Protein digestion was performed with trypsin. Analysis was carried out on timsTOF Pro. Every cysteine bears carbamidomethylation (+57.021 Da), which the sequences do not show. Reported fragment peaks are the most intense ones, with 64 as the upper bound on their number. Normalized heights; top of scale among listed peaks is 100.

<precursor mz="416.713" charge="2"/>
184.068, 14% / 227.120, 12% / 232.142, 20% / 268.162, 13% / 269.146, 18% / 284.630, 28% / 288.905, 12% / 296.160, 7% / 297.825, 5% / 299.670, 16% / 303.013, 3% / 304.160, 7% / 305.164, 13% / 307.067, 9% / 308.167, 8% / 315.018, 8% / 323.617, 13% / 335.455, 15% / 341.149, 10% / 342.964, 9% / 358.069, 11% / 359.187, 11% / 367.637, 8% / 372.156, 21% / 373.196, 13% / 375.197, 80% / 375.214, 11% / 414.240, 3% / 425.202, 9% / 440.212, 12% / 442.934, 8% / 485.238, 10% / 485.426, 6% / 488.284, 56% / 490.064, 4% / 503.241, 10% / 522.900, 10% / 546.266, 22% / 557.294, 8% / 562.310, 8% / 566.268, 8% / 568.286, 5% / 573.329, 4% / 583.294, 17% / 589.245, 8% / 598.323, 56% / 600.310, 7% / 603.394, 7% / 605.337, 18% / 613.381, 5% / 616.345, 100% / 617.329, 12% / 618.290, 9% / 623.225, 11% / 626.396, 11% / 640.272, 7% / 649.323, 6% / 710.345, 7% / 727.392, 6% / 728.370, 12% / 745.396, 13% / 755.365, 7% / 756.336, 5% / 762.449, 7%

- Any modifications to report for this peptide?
  None.

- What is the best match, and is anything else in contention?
    SEQLAER (firm, 99%)

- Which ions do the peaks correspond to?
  {"y5+": 616.345, "y3+": 375.197, "y5-H2O+": 598.323, "y4+": 488.284, "y5-H2O++": 299.670, "y6++": 373.196, "y6+": 745.396, "b4-H2O+": 440.212, "y6-NH3+": 728.370, "y2+": 304.160}

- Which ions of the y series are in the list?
  y2, y3, y4, y5 and y6.

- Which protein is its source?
  Protein translocase subunit SecA (secA, Q57AV4), residues 451 to 457.